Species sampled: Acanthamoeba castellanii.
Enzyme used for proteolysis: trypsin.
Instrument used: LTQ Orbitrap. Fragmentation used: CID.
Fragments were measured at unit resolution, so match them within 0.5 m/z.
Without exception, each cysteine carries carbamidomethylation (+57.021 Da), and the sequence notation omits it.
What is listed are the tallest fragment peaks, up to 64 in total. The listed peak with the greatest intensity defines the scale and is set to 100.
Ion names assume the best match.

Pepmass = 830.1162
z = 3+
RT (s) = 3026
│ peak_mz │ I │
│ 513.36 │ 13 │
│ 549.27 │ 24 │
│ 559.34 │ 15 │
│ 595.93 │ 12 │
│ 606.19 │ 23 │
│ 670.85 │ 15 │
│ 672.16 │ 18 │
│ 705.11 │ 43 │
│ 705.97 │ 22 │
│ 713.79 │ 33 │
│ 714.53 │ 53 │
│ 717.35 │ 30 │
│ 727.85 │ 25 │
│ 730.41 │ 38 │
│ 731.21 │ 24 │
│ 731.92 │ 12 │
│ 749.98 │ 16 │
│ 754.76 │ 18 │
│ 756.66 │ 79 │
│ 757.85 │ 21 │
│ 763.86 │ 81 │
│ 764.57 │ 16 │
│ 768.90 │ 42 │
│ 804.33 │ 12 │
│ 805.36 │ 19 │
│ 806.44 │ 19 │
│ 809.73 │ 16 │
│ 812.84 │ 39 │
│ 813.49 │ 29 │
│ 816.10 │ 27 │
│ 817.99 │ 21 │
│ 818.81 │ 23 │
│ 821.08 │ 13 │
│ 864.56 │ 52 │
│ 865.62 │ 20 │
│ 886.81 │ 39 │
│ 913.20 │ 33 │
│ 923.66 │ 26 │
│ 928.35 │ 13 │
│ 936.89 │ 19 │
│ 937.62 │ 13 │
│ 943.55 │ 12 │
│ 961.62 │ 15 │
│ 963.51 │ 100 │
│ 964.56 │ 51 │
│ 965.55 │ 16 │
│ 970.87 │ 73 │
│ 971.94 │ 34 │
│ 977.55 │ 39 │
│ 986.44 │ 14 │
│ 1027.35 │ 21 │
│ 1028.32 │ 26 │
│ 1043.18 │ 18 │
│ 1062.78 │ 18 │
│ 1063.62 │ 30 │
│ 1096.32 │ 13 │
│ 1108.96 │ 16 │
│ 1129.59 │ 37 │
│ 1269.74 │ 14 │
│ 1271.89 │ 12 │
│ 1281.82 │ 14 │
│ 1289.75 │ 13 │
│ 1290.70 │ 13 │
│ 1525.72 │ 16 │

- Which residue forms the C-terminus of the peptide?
  Arginine, R.

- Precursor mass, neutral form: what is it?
  The value is 2487.327 Da, the product of (m/z − 1.00728) and 3.

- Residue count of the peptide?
  24 residues.

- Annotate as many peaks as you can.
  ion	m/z
y5	559.34
y7 +TG	717.35
y9 +VF	963.51
y15++	756.66
y18++ +TVL	913.20
y19++ +D	970.87
y20++ +L	1027.35
y22+++ +NH	768.90
y23+++ +L	806.44
b5	549.27
b9	977.55
b13	1289.75
b14++ +H	713.79
b15 +V	1525.72
b15++	763.86
b17++ +VF	886.81
b18++ +T	936.89
b22++	1129.59
b14-H2O++	705.11
y16++ or b16++	812.84
y8 or b8	864.56
b21-H2O++ or y10	1062.78
y9 iso1	964.56
b13 iso1	1290.70

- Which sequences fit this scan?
  ALNHLDTVLPAGSHVVFTGLVDGR
Probability: 0.99

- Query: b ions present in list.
  b5, b9, b13, b14, b15, b17, b18 and b22.

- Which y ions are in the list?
  y5, y7, y9, y15, y18, y19, y20, y22 and y23.

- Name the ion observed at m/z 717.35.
  The signal at m/z 717.35 is annotated y7: the last 7 residues (TGLVDGR), charge 1+.